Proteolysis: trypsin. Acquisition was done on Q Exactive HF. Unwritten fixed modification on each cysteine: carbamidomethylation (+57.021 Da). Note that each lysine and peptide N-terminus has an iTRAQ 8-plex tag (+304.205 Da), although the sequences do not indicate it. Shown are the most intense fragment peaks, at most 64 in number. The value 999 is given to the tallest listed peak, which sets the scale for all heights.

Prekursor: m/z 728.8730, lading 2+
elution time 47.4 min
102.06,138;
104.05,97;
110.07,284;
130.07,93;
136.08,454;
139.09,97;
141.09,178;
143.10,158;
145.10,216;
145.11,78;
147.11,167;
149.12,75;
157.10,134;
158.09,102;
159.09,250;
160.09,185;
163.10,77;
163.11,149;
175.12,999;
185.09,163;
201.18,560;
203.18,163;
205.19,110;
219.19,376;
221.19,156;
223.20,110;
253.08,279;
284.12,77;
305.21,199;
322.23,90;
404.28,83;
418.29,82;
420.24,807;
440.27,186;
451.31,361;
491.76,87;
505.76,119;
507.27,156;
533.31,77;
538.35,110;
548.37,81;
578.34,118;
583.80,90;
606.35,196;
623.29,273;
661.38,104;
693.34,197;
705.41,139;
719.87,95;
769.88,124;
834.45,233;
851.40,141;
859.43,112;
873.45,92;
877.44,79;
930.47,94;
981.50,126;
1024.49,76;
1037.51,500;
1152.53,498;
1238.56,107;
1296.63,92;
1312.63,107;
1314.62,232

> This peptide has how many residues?
Residue count: 9.

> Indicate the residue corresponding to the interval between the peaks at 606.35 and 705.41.
Gap of 99.06 observed, consistent with residue mass 99.07 for valine (V).

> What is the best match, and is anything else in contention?
* DSVVEFWDR (confident, 99%)

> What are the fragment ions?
{"Imm-E": 102.06, "y1-NH3": 158.09, "Imm-W": 159.09, "y1": 175.12, "b1": 420.24, "b2": 507.27, "a3": 578.34, "b3": 606.35, "y4": 623.29, "b4": 705.41, "precursor-H2O++": 719.87, "b5": 834.45, "y6": 851.40, "b6": 981.50, "y8": 1037.51}

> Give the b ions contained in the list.
b1, b2, b3, b4, b5 and b6.